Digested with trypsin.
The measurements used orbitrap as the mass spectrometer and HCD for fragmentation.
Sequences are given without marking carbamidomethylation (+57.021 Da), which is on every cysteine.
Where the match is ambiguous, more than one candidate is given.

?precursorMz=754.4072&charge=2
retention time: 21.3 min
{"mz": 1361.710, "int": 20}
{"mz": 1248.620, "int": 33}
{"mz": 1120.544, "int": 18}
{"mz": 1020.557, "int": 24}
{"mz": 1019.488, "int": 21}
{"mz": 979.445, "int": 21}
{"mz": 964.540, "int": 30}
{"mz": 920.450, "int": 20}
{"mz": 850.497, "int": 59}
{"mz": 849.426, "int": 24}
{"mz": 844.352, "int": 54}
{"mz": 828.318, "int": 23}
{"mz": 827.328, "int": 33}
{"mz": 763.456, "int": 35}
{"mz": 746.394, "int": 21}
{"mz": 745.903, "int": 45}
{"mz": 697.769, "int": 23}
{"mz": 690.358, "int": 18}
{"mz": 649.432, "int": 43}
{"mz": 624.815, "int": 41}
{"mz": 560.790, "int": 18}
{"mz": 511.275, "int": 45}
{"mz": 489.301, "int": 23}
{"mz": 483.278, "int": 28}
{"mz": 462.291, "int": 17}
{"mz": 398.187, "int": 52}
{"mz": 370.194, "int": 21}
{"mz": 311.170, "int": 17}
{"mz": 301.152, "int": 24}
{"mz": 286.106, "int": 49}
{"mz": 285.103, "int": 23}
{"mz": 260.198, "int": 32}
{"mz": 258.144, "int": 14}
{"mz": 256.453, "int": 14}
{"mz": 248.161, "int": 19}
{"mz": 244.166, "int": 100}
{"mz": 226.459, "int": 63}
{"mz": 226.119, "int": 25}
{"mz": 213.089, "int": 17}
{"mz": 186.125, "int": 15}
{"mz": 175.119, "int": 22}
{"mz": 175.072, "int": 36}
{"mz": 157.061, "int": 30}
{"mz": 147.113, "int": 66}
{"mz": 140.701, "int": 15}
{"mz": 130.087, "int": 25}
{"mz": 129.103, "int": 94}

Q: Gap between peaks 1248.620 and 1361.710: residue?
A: The gap comes to 113.090. The residue that fits is leucine or isoleucine (L/I), residue mass 113.084.

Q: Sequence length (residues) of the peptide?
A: Its length is 14 residues.

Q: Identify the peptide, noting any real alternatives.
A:
1) KGDKDFSAAVTQIK (99%)

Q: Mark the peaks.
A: 129.103 = y1-H2O; 130.087 = y1-NH3; 147.113 = y1; 186.125 = b2; 260.198 = y2; 301.152 = b3; 489.301 = y4; 560.790 = b11(2+); 624.815 = b12(2+); 690.358 = y13(2+); 745.903 = parent-NH3(2+); 849.426 = b8; 920.450 = b9; 964.540 = y9; 1120.544 = b11; 1248.620 = b12; 1361.710 = b13

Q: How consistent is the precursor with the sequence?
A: A theoretical m/z of 754.4094 puts the error at -2.9 ppm.

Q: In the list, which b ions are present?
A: b2, b3, b8, b9, b11, b12 and b13.